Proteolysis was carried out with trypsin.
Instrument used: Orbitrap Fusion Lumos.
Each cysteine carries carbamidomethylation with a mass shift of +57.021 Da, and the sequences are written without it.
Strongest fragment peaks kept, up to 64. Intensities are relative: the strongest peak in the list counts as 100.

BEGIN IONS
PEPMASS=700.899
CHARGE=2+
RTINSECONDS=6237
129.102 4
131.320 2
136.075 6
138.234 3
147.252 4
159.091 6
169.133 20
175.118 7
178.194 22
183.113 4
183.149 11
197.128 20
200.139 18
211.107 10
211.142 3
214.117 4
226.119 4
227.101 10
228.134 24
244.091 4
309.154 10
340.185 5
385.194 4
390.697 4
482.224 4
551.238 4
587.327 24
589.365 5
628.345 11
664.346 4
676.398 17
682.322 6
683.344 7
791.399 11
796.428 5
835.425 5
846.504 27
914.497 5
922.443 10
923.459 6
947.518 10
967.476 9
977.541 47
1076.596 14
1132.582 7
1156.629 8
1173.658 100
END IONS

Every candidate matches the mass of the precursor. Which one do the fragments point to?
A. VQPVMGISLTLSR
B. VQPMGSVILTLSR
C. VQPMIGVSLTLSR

A, which is VQPVMGISLTLSR. Matched b and y ions by option: 9 for A, 6 for B and 7 for C.

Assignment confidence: near certain
Ion assignments: [(169.13, "int. PV-CO"), (175.12, "y(1)"), (197.13, "int. PV"), (200.14, "a(2)"), (211.11, "b(2)-NH3"), (226.12, "int. QP"), (228.13, "b(2)"), (587.33, "y(11)(2+)"), (589.37, "y(5)"), (676.40, "y(6)"), (846.50, "y(8)"), (977.54, "y(9)"), (1076.60, "y(10)"), (1156.63, "y(11)-NH3"), (1173.66, "y(11)")]